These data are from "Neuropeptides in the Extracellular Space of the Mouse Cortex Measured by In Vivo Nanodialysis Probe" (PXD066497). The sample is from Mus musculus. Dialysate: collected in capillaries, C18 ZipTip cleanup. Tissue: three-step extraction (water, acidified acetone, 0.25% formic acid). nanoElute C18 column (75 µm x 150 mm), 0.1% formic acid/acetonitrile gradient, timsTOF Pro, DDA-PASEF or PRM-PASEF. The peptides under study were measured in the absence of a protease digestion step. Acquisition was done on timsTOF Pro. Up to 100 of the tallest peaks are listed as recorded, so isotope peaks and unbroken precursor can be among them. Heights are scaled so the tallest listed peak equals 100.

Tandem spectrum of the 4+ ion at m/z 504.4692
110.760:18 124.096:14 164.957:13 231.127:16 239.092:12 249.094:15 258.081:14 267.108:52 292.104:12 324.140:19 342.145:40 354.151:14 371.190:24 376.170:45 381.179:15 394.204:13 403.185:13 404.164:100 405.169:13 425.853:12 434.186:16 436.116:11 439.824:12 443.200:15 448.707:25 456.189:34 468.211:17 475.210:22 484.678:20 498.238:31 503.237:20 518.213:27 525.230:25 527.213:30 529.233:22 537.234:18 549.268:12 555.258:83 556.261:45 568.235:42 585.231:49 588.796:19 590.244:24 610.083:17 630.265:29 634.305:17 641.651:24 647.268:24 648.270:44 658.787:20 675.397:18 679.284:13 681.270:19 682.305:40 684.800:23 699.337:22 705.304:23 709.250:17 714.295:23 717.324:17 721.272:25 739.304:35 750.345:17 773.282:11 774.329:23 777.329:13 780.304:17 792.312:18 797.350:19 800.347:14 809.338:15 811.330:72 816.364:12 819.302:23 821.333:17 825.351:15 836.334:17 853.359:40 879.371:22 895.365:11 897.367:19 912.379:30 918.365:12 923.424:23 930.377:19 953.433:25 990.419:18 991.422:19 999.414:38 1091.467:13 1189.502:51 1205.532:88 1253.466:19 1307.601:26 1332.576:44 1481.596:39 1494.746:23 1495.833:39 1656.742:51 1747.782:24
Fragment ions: 456.189 -> y3 +NWH, 585.231 -> y4 +E, 682.305 -> y5 +P, 739.304 -> y6 +G, 853.359 -> y7 +N, 990.419 -> y8 +H, 1205.532 -> y10 +SK, 684.800 -> y11^2 +Y, 267.108 -> b2 +[Acetyl]-SH, 404.164 -> b3 +H, 590.244 -> b4 +W, 647.268 -> b5 +G, 324.140 -> b5^2, 897.367 -> b7 +YS, 836.334 -> y7-17, 797.350 -> y13-18^2, 249.094 -> b2-18, 792.312 -> b6-18, 630.265 -> b10-17^2, 658.787 -> b11-17^2, 376.170 -> a3, 405.169 -> b3 isotope, 991.422 -> y8 isotope
Possible sequences: {"[Acetyl]-SHHWGYSKHNGPENWH": "99%"}
Modifications: acetylation on the N-terminus
Monoisotopic mass: 2013.8619 Da
Error: -7.0 ppm
Backbone bonds with an ion: 12 of 15
Order not shown by the fragments: S1-H2, N14-H16